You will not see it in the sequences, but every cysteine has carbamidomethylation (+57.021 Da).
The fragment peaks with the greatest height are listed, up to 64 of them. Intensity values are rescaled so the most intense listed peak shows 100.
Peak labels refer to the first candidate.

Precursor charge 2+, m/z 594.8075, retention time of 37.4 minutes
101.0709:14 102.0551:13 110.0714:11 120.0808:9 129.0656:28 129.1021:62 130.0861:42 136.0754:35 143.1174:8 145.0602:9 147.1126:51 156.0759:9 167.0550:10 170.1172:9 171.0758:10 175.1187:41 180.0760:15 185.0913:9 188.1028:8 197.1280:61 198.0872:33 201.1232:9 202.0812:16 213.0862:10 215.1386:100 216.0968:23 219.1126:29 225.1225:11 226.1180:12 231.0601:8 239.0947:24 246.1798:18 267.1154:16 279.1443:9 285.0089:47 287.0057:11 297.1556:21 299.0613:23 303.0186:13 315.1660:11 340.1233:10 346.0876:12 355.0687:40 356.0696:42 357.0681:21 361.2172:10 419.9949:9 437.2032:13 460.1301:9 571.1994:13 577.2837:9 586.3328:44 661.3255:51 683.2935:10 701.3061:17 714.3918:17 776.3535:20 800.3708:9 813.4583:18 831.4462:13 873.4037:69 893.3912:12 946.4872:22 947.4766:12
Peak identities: 215.14: a2, 129.10: y1-18, 147.11: y1, 130.09: y1-17, 946.49: y8, 246.18: y2, 813.46: y7-18, 102.06: a1, 831.45: y7, 346.09: DDD internal, 225.12: b2-18, 460.13: DDDN internal
Possible identities:
1) EIDDDNKIVK, probability 0.90
Mods: none
Precursor mass error: -2.5 ppm
Share of listed intensity explained: 26%
Bonds covered: 4 of 9

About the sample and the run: The material is from Arabidopsis thaliana. Enzyme: trypsin. Tandem mass spectra were obtained on Q Exactive Plus by means of HCD fragmentation.